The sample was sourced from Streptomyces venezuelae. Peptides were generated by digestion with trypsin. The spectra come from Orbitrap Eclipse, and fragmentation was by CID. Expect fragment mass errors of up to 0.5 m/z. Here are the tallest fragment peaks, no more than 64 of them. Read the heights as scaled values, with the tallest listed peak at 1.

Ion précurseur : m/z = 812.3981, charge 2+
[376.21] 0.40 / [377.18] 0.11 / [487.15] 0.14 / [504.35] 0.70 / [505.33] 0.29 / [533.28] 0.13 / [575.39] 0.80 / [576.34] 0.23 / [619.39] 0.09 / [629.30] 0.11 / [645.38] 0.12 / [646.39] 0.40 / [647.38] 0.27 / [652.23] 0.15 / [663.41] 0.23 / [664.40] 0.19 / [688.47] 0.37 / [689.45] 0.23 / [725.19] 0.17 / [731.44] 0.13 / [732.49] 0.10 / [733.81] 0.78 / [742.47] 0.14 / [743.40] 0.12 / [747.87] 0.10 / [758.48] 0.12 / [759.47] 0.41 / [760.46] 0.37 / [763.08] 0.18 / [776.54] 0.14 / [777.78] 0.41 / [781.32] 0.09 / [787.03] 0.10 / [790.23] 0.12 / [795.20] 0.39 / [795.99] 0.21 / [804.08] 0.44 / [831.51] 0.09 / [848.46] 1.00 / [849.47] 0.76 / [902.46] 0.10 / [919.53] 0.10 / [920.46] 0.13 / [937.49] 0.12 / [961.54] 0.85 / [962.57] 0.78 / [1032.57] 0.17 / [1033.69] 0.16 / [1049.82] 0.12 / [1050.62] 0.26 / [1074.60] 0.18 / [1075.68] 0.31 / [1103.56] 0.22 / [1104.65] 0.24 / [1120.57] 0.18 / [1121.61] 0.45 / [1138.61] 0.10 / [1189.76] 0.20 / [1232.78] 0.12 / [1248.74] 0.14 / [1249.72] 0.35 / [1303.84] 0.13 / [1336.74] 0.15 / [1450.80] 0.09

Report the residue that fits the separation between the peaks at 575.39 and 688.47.
Gap of 113.08 observed, consistent with residue mass 113.08 for leucine or isoleucine (L/I).

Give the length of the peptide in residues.
14 residues long.

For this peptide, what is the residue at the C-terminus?
That is arginine (R).

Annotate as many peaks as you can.
y3 376.21 | y4 504.35 | y5 575.39 | y6 688.47 | y7 848.46 | y8 961.54 | y9 1074.60 | y12^2 733.81 | b6 663.41 | b7 776.54 | b10 1120.57 | b11 1248.74 | y7-17 831.51 | b5-17 533.28 | b6-18 645.38 | b6-17 646.39 | b7-18 758.48 | b7-17 759.47 | b8-17 919.53 | b9-17 1032.57 | b10-17 1103.56 | y3 iso1 377.18 | y4 iso1 505.33 | y5 iso1 576.34

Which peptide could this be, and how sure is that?
SAYNNLLC[Carbamidomethyl]LAQSNR, probability 0.99